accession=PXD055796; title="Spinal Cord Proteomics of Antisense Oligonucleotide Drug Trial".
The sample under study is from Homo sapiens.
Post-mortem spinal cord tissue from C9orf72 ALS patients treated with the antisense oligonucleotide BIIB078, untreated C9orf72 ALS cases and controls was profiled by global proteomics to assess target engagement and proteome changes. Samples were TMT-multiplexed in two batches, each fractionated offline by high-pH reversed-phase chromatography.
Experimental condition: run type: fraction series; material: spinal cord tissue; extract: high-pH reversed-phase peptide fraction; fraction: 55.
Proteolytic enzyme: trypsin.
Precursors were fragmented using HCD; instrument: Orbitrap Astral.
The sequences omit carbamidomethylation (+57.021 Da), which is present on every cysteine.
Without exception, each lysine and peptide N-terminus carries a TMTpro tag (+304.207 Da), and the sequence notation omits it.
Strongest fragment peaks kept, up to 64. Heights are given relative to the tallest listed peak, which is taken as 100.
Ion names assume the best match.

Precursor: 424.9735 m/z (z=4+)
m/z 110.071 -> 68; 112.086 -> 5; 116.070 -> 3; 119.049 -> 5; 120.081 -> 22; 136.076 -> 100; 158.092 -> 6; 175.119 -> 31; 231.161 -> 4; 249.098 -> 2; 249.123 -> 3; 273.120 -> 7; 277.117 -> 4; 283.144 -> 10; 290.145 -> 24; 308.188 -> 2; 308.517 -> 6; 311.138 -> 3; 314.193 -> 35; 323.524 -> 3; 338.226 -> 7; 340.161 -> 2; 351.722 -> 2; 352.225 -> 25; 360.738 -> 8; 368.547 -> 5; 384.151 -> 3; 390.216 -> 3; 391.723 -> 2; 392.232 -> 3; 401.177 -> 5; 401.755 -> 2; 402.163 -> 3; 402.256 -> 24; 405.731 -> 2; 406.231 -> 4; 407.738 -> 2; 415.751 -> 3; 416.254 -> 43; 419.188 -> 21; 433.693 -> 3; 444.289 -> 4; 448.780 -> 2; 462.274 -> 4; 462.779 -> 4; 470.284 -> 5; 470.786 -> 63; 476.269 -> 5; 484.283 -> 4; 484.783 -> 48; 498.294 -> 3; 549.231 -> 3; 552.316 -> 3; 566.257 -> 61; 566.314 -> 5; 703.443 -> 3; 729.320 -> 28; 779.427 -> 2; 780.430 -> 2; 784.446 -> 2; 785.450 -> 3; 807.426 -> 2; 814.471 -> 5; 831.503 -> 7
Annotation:
y1	175.119
y2	290.145
y3	419.188
y4	566.257
y5	729.320
y6^2	433.693
b1^2	231.161
b3	703.443
b3^2	352.225
b4	831.503
b4^2	416.254
b5^2	484.783
b5^3	323.524
b6^2	566.314
y1-17	158.092
y2-17	273.120
y3-18	401.177
y3-17	402.163
y4-17	549.231
b4-17	814.471
b4-17^2	407.738
b5-17^2	476.269
internal FE-28	249.123
internal FE	277.117
internal YF-28	283.144
internal YF	311.138
imm(H)	110.071
imm(R-17)	112.086
imm(F)	120.081
imm(Y)	136.076
Putative peptide: RIEQHYFEDR
Probability correct: 0.99
Mods: only the fixed ones; Monoisotopic mass: 1695.8654 Da; Intensity explained: 71%; Backbone bonds with an ion: 8 of 9; From protein: Metaxin-2 (MTX2, O75431); Residues the ladder does not order: I2-E3